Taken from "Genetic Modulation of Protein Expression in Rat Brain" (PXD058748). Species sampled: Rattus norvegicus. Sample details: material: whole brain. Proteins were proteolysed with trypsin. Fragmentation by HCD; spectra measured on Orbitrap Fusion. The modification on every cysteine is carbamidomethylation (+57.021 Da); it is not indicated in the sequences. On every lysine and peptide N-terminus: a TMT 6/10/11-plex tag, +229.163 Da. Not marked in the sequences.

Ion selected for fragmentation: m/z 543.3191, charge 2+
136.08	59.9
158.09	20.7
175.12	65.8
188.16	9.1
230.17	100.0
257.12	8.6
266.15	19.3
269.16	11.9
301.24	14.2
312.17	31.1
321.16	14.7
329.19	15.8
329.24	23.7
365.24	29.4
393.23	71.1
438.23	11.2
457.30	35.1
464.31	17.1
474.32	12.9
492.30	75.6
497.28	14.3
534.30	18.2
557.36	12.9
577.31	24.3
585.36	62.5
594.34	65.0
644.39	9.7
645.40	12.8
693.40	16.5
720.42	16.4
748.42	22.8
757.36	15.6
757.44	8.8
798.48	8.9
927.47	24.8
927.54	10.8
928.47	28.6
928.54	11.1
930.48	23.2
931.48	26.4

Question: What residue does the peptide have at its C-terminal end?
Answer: R, that is, arginine.

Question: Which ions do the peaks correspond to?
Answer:
imm. Y: 136.08
y1-NH3: 158.09
y1: 175.12
intact tag: 230.17
internal-PPA: 266.15
y3-NH3: 312.17
y3: 329.19
a1: 365.24
b1: 393.23
a2: 464.31
b2: 492.30
y5: 497.28
y6-NH3: 577.31
y6: 594.34
y7: 693.40
b5: 757.44

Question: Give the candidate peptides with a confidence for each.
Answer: YVPPAPGR [firm, 99%]